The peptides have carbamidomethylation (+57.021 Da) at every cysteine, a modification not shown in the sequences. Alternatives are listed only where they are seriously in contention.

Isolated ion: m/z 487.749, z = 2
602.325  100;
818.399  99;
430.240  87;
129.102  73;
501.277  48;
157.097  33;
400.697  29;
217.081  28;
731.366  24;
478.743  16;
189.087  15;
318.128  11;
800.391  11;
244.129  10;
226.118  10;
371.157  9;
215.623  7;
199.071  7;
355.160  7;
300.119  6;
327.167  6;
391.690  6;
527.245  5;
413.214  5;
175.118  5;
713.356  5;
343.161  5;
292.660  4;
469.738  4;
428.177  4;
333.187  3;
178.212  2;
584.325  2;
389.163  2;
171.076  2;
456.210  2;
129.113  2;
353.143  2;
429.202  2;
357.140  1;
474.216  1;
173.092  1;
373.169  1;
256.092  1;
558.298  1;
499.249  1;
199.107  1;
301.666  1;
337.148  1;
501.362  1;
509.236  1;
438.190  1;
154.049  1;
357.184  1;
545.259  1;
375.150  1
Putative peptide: GVSETAPASR, confident
PTMs: none | Explained intensity: 90% | Cleavages seen: 7 of 9 | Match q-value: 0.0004 | Order not shown by the fragments: G1-V2, A8-S9
Fragment assignments: a(2) 129.102, R immonium 129.113, b(2) 157.097, int. TA 173.092, y(1) 175.118, int. SE-CO 189.087, int. SE-H2O 199.071, int. SE 217.081, b(3)-H2O 226.118, b(3) 244.129, y(6)-H2O 2+ 292.660, int. SET-H2O 300.119, y(6) 2+ 301.666, int. SET 318.128, int. APAS 327.167, y(3) 333.187, b(4)-H2O 355.160, y(7)-H2O 2+ 357.184, b(4) 373.169, int. SETA 389.163, y(8)-H2O 2+ 400.697, y(4)-NH3 413.214, y(4) 430.240, b(5)-H2O 456.210, b(5) 474.216, parent-H2O 2+ 478.743, y(5) 501.277, b(6)-H2O 527.245, b(6) 545.259, y(6) 602.325, y(7) 731.366, y(8) 818.399

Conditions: Experimental condition: run type: standard; material: synthetic tryptic peptide pool. Instrument used: Orbitrap Fusion ETD. Fragmentation used: HCD. Sample: chemically synthesised peptides.